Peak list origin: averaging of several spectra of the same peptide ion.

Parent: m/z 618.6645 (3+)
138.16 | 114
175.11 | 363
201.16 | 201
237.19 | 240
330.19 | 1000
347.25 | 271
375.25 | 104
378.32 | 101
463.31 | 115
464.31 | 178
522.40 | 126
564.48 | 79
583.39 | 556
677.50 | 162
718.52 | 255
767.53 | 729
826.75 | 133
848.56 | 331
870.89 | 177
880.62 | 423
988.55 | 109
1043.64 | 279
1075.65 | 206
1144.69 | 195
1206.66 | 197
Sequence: IAQVHVAASEC[+57.0215]LLDLSK
Probability: 0.90
Mods: carbamidomethylation on C11; Formula: C80H136N22O26S; Monoisotopic mass: 1852.9717 Da; Matched intensity: 42%; Cleavages seen: 5 of 16; Stretches of unproven order: A2-V6, A7-E10, L12-D14, L15-K17
Fragment ions:
138.16 | 114 ?
175.11 | 363 ?
201.16 | 201 ?
237.19 | 240 ?
330.19 | 1000 y3-NH3
347.25 | 271 y3
375.25 | 104 ?
378.32 | 101 ?
463.31 | 115 ?
464.31 | 178 ?
522.40 | 126 ?
564.48 | 79 ?
583.39 | 556 b11++
677.50 | 162 ?
718.52 | 255 ?
767.53 | 729 ?
826.75 | 133 y15-H2O++
848.56 | 331 y7
870.89 | 177 y16++
880.62 | 423 ?
988.55 | 109 b10-H2O
1043.64 | 279 ?
1075.65 | 206 ?
1144.69 | 195 ?
1206.66 | 197 y11

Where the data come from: organism=Zea mays. Fragmentation used: HCD. MS2 resolution: low (0.5 m/z tolerance).